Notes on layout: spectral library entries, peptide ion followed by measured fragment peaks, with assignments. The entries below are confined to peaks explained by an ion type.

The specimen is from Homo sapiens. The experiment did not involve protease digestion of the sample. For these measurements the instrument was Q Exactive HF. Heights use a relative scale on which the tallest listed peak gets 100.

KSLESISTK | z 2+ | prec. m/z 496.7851
129.103 : 18% "y1-H2O"
130.087 : 1% "y1-NH3"
147.113 : 2% "y1"
199.108 : 1% "b2-NH3"
216.135 : 1% "b2"
248.161 : 2% "y2"
335.193 : 3% "y3"
487.781 : 5% "p-H2O^2"
535.310 : 4% "y5"
658.379 : 1% "b6"
664.354 : 6% "y6"
745.412 : 1% "b7"
777.438 : 12% "y7"
828.449 : 2% "b8-H2O"
846.460 : 5% "b8"
864.470 : 40% "y8"
992.565 : 100% "p"
Match confidence: high

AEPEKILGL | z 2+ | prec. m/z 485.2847
102.055 : 2% "imm. E"
132.102 : 3% "y1"
173.093 : 11% "a2"
189.124 : 3% "y2"
201.088 : 8% "b2"
227.104 : 1% "int. EP"
355.199 : 4% "int. PEK"
468.283 : 7% "int. PEKI"
543.388 : 3% "y5"
581.368 : 8% "int. PEKIL"
638.390 : 3% "int. PEKILG"
672.432 : 5% "y6"
751.474 : 2% "y7-H2O"
769.484 : 100% "y7"
838.469 : 4% "b8"
Match confidence: high